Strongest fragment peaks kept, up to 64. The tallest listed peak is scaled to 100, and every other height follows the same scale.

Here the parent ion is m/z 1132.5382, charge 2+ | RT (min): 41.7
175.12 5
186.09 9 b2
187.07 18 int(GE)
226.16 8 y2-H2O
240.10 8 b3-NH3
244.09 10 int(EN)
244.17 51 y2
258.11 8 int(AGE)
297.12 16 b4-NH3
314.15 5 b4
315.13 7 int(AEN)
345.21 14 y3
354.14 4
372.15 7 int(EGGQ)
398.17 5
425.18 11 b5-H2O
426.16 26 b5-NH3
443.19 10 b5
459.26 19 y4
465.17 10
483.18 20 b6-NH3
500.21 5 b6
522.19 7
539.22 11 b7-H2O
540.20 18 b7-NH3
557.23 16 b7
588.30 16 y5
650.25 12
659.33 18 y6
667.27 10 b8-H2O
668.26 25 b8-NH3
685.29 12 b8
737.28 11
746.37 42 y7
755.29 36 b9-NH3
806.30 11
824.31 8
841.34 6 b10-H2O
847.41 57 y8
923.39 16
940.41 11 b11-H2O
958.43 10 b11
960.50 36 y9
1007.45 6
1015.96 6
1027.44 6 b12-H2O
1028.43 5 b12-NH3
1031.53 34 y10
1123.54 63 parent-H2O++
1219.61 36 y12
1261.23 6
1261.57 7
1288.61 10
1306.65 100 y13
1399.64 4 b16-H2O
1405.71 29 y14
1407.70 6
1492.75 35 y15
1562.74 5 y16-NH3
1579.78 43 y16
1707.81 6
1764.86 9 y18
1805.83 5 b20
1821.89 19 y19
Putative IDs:
#1 QGAGEGGQSSVSSTALTSAENTPK (0.99)
Modified residues: none | Formula: C90H150N28O40 | Error: +2.4 ppm | Matched intensity: 88% | Cleavages seen: 19 of 23 | Protein: Zinc finger protein 646 (Zfp646, Q6NV66) | Species: Mus musculus | Observed mass: 2263.062 Da | Order taken from the database: Q1-G2, A3-G4, S13-T14, P23-K24

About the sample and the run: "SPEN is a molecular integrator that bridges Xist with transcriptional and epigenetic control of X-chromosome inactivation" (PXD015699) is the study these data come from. Sample from Mus musculus. The sample: material: nuclear extract; extract: GFP-trap immunoprecipitate. Digestion was done with trypsin. Fragment spectra were generated by HCD and measured on Q Exactive HF-X.